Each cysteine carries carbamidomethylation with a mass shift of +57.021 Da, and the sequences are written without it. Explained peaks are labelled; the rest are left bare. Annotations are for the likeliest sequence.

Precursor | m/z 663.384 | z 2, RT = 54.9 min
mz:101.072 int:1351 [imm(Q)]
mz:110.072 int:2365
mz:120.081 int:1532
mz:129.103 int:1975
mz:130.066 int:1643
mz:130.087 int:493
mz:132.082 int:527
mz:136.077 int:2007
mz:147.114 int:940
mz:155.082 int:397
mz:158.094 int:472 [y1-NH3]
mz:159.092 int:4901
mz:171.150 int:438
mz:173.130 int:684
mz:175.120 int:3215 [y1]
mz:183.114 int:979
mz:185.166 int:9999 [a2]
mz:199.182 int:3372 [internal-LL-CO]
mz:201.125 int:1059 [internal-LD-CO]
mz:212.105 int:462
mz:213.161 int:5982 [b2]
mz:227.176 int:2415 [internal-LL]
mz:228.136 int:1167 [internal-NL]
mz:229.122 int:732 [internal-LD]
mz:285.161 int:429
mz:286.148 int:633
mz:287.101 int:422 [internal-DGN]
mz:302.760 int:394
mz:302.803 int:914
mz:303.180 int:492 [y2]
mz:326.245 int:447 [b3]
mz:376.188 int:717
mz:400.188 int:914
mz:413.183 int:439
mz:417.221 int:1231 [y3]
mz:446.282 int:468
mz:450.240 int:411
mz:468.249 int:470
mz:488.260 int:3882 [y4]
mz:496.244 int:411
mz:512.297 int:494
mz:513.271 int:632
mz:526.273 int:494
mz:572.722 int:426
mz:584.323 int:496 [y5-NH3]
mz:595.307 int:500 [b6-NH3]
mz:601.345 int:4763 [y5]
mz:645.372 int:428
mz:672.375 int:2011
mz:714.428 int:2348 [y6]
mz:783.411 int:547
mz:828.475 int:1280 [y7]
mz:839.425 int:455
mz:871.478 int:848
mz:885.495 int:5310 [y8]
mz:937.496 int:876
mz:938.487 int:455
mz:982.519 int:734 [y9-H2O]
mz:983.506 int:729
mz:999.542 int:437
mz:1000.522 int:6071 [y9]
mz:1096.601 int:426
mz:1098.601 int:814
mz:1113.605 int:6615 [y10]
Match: LVLDGNLLANQR, probability 99%
Modifications: none
Formula: C57H100N18O18
Matched intensity: 64%
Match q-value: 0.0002

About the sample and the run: Species listed for the study: Mus musculus and Rattus norvegicus. The protease here was trypsin. The experiment used HCD for fragmentation.